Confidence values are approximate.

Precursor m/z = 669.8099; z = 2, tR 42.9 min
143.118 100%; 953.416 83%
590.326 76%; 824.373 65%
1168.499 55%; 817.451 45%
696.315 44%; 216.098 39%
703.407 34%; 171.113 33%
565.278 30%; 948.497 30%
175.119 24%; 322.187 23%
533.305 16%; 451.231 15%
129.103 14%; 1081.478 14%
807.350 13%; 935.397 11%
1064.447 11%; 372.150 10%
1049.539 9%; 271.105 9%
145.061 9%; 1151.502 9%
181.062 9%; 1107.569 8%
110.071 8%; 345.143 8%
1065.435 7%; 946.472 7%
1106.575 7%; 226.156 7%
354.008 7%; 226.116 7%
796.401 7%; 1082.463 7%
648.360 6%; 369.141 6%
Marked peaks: y1 +R (175.119), y2 +F (322.187), y3 +E (451.231), y4 +N (565.278), y5 +M (696.315), y6 +Q (824.373), y7 +E (953.416), y8 +Q (1081.478), y9 +S (1168.499), b2 +GI (171.113), y6-NH3 (807.350), y7-H2O (935.397), y8-NH3 (1064.447), a2 (143.118), int(SQ) (216.098), int(SQE) (345.143)
Top hit: GISQEQMNEFR
ID confidence: 99%
Modified residues: none; Calculated mass: 1337.6034 Da; Mass error: +1.4 ppm; Explained intensity: 61%; Bonds covered: 9 of 10; Protein match: Alpha-actinin-1 (ACTN1, P12814); Organism: Homo sapiens; Precursor neutral mass: 1337.605 Da

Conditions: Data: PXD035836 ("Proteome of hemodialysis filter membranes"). The biological material was derived from Homo sapiens. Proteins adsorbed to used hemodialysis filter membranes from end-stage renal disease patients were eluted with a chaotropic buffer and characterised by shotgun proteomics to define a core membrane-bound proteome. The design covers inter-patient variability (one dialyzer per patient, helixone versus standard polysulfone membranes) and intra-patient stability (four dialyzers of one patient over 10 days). The digesting enzyme was trypsin. The fragments were produced by HCD.